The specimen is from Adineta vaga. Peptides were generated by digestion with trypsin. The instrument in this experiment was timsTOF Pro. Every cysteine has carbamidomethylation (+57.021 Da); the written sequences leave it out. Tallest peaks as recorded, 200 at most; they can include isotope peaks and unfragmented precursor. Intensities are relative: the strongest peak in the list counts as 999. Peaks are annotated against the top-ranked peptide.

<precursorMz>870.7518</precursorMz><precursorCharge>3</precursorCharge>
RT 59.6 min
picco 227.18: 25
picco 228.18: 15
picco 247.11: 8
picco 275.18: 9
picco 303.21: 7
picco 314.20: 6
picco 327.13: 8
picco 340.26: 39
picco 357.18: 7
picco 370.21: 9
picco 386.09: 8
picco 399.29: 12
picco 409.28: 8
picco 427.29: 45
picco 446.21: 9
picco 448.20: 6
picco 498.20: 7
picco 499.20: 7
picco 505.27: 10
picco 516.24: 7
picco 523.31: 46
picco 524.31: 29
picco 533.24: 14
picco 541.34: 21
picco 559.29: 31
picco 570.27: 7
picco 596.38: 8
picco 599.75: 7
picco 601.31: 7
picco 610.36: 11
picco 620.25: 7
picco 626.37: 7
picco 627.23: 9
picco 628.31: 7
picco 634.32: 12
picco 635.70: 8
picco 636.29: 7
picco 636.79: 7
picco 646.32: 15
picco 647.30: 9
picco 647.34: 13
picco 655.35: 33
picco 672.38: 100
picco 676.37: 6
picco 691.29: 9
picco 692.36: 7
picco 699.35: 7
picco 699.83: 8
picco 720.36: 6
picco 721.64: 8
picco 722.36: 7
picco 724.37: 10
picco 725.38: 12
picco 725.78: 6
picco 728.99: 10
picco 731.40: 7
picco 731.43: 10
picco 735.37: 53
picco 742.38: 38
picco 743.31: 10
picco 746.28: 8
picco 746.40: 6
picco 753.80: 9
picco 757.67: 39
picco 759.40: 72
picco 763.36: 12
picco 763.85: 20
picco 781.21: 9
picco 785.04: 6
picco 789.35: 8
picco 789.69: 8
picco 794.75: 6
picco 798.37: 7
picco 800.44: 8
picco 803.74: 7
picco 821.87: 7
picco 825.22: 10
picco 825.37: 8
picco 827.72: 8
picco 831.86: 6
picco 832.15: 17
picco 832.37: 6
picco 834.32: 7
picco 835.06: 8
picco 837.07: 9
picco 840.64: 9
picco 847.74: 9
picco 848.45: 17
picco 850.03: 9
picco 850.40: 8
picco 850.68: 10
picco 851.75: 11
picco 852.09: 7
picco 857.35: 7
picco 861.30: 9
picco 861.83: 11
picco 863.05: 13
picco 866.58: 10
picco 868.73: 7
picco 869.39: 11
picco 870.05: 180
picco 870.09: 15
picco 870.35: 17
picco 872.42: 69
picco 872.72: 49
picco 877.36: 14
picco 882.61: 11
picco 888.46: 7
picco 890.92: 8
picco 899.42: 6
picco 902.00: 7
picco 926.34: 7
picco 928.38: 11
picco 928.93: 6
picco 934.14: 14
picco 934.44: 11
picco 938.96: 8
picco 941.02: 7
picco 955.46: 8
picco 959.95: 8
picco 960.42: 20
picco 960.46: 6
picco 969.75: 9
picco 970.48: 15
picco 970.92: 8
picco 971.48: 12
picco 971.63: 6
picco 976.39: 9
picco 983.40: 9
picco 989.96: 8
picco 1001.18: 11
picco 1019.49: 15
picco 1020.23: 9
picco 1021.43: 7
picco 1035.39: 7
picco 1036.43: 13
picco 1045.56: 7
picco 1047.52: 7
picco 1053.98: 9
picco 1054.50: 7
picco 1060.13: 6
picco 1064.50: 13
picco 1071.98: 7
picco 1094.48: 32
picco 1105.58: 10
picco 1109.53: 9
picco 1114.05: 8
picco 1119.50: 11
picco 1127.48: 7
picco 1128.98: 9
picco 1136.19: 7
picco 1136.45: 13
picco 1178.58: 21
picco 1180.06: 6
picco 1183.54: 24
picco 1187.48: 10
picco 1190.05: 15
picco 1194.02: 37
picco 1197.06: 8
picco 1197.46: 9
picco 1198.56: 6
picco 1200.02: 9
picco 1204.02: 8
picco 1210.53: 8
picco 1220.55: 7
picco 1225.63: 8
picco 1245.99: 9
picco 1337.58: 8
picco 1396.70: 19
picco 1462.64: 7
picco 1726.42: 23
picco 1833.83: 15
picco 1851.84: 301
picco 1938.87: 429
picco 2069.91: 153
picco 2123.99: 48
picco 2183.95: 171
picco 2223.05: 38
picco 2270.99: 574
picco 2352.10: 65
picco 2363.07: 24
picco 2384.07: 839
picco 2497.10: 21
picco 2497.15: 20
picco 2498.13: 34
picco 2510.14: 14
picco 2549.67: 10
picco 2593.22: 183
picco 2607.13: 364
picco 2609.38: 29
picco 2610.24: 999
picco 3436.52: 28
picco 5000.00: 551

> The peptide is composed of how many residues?
Peptide length = 23 residues.

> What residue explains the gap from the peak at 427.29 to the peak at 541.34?
Delta = 114.05; match: asparagine (N) (residue mass 114.04).

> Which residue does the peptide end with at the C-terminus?
K, that is, lysine.

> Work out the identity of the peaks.
303.21	y(2) +RK
505.27	y(4) +SD
634.32	y(5) +E
735.37	y(6) +T
848.45	y(7) +I
763.36	y(13)^2
1851.84	y(16) +PND
1938.87	y(17) +S
2069.91	y(18) +M
2183.95	y(19) +N
2270.99	y(20) +S
757.67	y(20)^3
2384.07	y(21) +I
2497.15	y(22) +I
227.18	b(2) +LI
340.26	b(3) +I
427.29	b(4) +S
541.34	b(5) +N
672.38	b(6) +M
759.40	b(7) +S
1833.83	y(16)-H2O
1127.48	y(20)-NH3^2
1183.54	y(21)-H2O^2
409.28	b(4)-H2O
655.35	b(6)-NH3
742.38	b(7)-NH3
399.29	a(4)
2610.24	p
327.13	PND internal
446.21	ISNM internal

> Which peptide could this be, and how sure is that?
LIISNMSPNDEGNYDVITESDRK
Conf.: high, 99%